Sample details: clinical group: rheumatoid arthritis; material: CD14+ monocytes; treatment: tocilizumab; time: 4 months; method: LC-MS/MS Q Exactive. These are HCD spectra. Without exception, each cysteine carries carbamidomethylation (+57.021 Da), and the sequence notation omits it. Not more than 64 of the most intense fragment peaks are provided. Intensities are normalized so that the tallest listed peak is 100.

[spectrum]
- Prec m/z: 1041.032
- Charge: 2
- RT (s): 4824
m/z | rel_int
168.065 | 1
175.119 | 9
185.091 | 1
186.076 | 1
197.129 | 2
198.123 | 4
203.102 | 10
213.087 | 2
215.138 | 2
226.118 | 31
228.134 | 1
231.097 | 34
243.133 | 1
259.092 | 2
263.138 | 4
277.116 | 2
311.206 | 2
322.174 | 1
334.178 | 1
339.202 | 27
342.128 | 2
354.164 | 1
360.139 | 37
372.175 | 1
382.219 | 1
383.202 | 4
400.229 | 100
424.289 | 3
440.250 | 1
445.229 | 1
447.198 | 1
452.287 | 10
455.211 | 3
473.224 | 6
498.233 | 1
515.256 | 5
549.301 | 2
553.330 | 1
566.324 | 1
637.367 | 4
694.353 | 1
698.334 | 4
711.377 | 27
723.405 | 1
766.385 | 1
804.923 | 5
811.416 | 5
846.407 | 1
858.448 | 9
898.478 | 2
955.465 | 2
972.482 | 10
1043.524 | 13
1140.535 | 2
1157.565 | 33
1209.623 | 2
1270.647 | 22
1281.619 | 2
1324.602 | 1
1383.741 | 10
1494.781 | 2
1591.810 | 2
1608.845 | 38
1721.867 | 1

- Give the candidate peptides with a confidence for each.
    TEELPQLINANFPVDPQR [very strong, 99%]

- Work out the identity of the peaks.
  - 175.12: y1
- 197.13: int. PV
- 198.12: int. PQ-CO
- 203.10: a2
- 213.09: b2-H2O
- 215.14: int. EL-CO
- 226.12: int. PQ
- 228.13: int. IN
- 231.10: b2
- 243.13: int. EL
- 259.09: int. EE
- 339.20: int. LPQ
- 342.13: b3-H2O
- 354.16: int. EEL-H2O
- 360.14: b3
- 372.18: int. EEL
- 382.22: y3-H2O
- 383.20: y3-NH3
- 400.23: y3
- 445.23: a4
- 447.20: int. NANF
- 452.29: int. LPQL
- 455.21: b4-H2O
- 473.22: b4
- 498.23: y4-NH3
- 515.26: y4
- 566.32: int. PQLIN
- 637.37: int. PQLINA
- 694.35: y6-NH3
- 698.33: b6
- 711.38: y6
- 804.92: y14++
- 811.42: b7
- 858.45: y7
- 955.47: y8-NH3
- 972.48: y8
- 1043.52: y9
- 1140.54: y10-NH3
- 1157.57: y10
- 1270.65: y11
- 1383.74: y12
- 1591.81: y14-NH3
- 1608.85: y14